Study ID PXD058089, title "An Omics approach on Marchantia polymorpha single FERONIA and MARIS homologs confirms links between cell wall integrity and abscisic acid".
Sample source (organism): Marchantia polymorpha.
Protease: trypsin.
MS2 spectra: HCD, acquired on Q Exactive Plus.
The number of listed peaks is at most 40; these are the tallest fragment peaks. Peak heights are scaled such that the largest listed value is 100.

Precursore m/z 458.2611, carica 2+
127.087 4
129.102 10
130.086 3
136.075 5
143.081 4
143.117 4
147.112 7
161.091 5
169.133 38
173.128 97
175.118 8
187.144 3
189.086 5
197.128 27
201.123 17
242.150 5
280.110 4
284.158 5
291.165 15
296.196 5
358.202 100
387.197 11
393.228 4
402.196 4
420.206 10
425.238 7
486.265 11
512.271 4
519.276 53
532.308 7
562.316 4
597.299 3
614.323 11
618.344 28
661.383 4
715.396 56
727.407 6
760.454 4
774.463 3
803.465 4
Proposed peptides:
* SLPVVESGK (prob. 0.99)
PTMs: none
Formula: C40H70N10O14
Calculated monoisotopic mass: 914.5073 Da
Precursor mass error: +0.4 ppm
Bond coverage: 6 of 8
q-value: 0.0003
Annotated peaks: y1-H2O = 129.10, y1-NH3 = 130.09, y1 = 147.11, internal PV-CO = 169.13, a2 = 173.13, internal PV = 197.13, b2 = 201.12, y3 = 291.17, internal PVV = 296.20, y7 2+ = 358.20, y4-H2O = 402.20, y4 = 420.21, internal PVVE = 425.24, internal PVVES = 512.27, y5 = 519.28, y6 = 618.34, y7 = 715.40
Probable co-eluting peptide: TSLQVPDR (2+, m/z 458.25): y1 = 175.12, b2 = 189.09, y3 = 387.20, y4 = 486.27, y5 = 614.32, y6 = 727.41